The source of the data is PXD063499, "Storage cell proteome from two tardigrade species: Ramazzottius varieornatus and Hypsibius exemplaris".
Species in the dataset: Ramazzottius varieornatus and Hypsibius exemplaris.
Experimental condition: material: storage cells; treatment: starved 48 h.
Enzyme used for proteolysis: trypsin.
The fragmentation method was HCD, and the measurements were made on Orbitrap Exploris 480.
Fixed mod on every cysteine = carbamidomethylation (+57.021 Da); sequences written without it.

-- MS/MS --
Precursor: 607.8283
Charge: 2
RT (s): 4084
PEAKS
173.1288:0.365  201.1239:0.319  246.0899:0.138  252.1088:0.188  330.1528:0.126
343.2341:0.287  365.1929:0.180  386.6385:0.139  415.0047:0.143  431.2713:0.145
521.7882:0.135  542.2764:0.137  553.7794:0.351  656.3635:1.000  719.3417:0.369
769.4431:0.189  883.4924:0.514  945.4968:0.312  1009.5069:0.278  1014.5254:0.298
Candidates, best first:
- VTMNLPESPVK 0.99
Calculated monoisotopic mass: 1213.6377 Da | Precursor mass error: +3.6 ppm | Backbone bonds with an ion: 5 of 10 | Protein: Vitellogenin-6 (BV898_04117, A0A1W0X3L9) | Residues: 1094-1104 | Protein's organism: Hypsibius exemplaris
Identified fragments:
a(2)	173.13
b(2)	201.12
internal MN	246.09
y(3)	343.23
y(5)-NH3	542.28
y(6)	656.36
y(7)	769.44
y(8)	883.49
y(9)	1014.53